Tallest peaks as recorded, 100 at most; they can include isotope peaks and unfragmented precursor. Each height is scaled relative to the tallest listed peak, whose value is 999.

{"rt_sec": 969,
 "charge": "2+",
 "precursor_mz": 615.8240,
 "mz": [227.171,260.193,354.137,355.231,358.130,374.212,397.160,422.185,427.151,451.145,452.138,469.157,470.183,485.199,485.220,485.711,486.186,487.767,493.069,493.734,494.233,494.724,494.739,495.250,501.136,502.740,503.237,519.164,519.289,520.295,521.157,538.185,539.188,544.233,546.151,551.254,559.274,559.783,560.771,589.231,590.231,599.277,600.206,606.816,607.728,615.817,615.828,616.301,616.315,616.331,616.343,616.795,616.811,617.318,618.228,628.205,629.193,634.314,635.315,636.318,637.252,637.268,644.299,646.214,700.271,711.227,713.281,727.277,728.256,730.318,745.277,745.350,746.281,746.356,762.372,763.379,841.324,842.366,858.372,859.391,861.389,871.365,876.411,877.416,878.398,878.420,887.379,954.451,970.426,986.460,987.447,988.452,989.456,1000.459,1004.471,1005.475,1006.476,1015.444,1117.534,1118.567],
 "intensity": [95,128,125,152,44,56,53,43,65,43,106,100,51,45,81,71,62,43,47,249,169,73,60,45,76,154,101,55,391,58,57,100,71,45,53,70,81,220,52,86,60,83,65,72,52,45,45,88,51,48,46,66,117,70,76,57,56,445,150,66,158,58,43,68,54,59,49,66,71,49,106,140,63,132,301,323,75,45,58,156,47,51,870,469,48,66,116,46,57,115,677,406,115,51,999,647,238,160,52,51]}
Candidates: {"LIQNQDC[Carbamidomethyl]VLK": "confident, 99%"}
Modified residues: carbamidomethylation on C7; Theoretical neutral mass: 1229.6438 Da; Explained intensity: 62%; Cleavages seen: 7 of 9; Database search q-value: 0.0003; Observed mass: 1229.633 Da; Stretches of unproven order: C7-V8, L9-K10
Labelled peaks: 227.17 -> b2, 260.19 -> y2, 355.23 -> b3, 358.13 -> internal NQD, 486.19 -> internal QNQD, 493.73 -> y8-H2O^2, 494.23 -> y8-H2O^2 isotope, 494.74 -> y8-H2O^2 2nd isotope, 502.74 -> y8^2, 503.24 -> y8^2 isotope, 519.29 -> y4, 520.30 -> y4 isotope, 559.27 -> y9^2, 606.82 -> prec-H2O^2, 615.82 -> prec^2, 616.32 -> prec^2 isotope, 634.31 -> y5, 635.32 -> y5 isotope, 636.32 -> y5 2nd isotope, 745.35 -> y6-NH3, 746.36 -> y6-NH3 isotope, 762.37 -> y6, 859.39 -> y7-NH3, 876.41 -> y7, 877.42 -> y7 isotope, 878.42 -> y7 2nd isotope, 986.46 -> y8-H2O, 987.45 -> y8-NH3, 988.45 -> y8-NH3 isotope, 989.46 -> y8-NH3 2nd isotope, 1004.47 -> y8, 1005.48 -> y8 isotope, 1006.48 -> y8 2nd isotope

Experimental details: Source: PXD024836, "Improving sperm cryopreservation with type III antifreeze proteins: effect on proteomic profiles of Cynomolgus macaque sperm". The sample: organism: Macaca fascicularis; material: sperm. Protease used: trypsin. Run on timsTOF Pro.